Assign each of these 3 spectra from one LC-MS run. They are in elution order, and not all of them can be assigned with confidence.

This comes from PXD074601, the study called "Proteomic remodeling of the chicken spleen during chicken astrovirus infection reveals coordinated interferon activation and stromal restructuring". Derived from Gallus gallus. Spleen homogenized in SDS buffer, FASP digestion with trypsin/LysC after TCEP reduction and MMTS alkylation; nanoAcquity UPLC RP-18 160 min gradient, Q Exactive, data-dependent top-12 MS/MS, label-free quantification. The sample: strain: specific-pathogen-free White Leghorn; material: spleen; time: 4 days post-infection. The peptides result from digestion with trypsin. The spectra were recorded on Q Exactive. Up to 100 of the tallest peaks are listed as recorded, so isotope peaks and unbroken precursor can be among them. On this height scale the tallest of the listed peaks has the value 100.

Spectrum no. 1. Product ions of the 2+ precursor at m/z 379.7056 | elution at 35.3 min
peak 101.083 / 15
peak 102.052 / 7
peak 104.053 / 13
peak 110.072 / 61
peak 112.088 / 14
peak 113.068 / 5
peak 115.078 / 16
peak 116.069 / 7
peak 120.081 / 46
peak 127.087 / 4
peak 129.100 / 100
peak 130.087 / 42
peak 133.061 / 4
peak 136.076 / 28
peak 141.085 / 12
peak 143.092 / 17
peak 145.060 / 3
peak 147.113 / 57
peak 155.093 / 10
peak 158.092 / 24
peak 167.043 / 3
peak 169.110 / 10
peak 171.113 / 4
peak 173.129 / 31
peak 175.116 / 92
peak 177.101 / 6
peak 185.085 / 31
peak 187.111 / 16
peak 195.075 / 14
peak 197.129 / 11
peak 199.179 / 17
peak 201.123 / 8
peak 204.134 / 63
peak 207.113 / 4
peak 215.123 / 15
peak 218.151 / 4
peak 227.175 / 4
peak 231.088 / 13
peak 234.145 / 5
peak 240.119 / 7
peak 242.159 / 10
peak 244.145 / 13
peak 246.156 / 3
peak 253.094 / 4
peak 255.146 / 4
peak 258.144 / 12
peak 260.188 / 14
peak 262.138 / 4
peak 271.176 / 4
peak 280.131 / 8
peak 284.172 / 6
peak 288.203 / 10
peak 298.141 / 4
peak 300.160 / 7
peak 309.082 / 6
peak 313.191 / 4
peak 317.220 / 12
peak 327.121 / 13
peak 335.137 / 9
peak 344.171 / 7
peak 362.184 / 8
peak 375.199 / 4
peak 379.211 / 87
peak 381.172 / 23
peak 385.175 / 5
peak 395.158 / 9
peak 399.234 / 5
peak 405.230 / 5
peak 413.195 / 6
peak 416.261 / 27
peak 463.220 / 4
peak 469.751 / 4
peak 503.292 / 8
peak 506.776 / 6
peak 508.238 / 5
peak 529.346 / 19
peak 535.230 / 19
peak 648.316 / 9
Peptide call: unidentified

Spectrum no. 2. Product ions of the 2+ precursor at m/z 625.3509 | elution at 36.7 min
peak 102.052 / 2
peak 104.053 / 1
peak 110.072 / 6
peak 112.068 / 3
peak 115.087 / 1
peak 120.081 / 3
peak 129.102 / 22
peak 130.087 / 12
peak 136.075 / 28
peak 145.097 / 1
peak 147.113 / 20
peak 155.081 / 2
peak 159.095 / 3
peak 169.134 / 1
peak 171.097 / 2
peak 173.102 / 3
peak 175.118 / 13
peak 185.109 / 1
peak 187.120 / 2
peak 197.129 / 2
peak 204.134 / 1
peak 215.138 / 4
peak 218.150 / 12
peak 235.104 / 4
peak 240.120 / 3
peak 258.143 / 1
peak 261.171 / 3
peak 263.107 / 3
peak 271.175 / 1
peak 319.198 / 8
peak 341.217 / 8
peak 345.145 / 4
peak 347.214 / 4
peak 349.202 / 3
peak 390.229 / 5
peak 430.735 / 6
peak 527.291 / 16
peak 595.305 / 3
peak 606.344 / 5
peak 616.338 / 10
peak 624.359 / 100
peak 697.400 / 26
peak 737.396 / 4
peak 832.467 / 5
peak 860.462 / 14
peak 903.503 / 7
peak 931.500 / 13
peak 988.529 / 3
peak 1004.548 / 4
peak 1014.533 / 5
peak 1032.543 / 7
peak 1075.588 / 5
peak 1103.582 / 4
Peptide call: RVVGDVAYATAK - 0.85; alternatively something unlisted - 0.15
Theoretical neutral mass: 1248.6826 Da; Explained intensity: 52%; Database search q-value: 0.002; Stretches of unproven order: R1-D5, V6-A7
Interpreted peaks: [(136.075, "immonium Y"), (697.400, "b7"), (129.102, "y1-H2O"), (147.113, "y1"), (527.291, "b5"), (860.462, "b8"), (931.500, "b9"), (218.150, "y2"), (130.087, "y1-NH3"), (616.338, "parent-H2O++"), (319.198, "y3"), (1032.543, "b10"), (903.503, "a9"), (430.735, "b8++"), (832.467, "a8"), (1014.533, "b10-H2O"), (1075.588, "y11-H2O"), (1103.582, "b11"), (1004.548, "a10"), (349.202, "b7++")]

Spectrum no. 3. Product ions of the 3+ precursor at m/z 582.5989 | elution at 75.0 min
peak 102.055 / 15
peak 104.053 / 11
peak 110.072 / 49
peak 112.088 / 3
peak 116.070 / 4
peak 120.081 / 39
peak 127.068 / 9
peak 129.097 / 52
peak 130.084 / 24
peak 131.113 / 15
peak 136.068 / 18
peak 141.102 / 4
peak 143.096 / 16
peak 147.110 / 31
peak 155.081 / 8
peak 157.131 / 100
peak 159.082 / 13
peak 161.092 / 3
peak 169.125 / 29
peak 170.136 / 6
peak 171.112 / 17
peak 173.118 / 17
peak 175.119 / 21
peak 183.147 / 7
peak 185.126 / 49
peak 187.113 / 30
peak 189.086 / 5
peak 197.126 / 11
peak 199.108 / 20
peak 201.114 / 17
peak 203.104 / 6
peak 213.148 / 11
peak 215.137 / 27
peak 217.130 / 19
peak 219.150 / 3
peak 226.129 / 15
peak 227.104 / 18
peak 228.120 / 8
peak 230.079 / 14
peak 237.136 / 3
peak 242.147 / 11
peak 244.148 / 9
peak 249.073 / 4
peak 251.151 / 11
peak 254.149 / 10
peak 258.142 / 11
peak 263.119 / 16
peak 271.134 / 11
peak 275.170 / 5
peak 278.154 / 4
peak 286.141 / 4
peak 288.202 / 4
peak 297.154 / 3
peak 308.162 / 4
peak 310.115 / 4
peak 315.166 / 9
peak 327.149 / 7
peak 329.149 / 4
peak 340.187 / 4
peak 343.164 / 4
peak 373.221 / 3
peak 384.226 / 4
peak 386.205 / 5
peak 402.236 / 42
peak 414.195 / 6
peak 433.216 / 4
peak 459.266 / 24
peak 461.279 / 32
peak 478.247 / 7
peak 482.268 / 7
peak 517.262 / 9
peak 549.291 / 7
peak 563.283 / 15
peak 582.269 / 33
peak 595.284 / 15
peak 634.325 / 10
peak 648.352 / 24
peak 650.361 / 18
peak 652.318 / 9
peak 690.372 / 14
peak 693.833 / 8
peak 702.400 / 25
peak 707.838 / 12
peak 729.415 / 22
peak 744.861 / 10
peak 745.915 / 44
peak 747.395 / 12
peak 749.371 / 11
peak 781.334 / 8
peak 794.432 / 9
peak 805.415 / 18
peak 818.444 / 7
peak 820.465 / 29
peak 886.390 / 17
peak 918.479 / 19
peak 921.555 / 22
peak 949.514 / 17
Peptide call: AIGGDLAC[+45.9877]IHSEEEQK - 0.30; alternatively something unlisted - 0.70
Interpreted peaks: [(157.131, "a2"), (185.126, "b2"), (110.072, "immonium H"), (147.110, "y1"), (130.084, "y1-NH3"), (886.390, "y7"), (102.055, "immonium E"), (242.147, "b3"), (258.142, "y2-NH3"), (781.334, "y14++"), (414.195, "b5"), (386.205, "y3-H2O"), (275.170, "y2")]